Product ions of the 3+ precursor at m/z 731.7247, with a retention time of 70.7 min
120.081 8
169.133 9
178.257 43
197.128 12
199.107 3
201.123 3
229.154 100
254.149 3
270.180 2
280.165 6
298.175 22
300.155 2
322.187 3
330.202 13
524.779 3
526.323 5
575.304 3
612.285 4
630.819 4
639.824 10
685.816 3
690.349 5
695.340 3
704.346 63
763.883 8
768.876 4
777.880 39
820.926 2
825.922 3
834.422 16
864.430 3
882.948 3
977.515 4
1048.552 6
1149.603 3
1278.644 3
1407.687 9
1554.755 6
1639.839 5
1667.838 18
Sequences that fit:
1) LAHGERAELATEEFLPVTPI	near certain, 99%
Chemical formula: C99H157N25O31
Calculated mass: 2192.1477 Da
Explained intensity: 84%
Bonds covered: 12 of 19
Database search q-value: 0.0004
Protein: 26S proteasome non-ATPase regulatory subunit 2 (PSMD2, Q13200)
Organism: Homo sapiens
Observed mass: 2192.152 Da
Stretches of unproven order: L1-H3, G4-E8, P19-I20
Peaks accounted for:
- imm. F, 120.081
- int PV-CO, 169.133
- int PV, 197.128
- int TP, 199.107
- int VT, 201.123
- y2, 229.154
- int PVT-H2O, 280.165
- int PVT, 298.175
- b3, 322.187
- y3, 330.202
- b10^2, 524.779
- y5, 526.323
- b11^2, 575.304
- b12-H2O^2, 630.819
- b12^2, 639.824
- b13-H2O^2, 695.340
- b13^2, 704.346
- b14-H2O^2, 768.876
- b14^2, 777.880
- b15^2, 834.422
- b8, 864.430
- b16^2, 882.948
- b9, 977.515
- b10, 1048.552
- b11, 1149.603
- b12, 1278.644
- b13, 1407.687
- b14, 1554.755
- a15, 1639.839
- b15, 1667.838

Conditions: Sampled organism(s): Homo sapiens. Sample conditions: material: brain tumor tissue; clinical group: medulloblastoma; extract: HLA class II immunoprecipitation (Tü39 and L243). Protease digestion: not performed. Data were collected with HCD fragmentation on Orbitrap Fusion Lumos.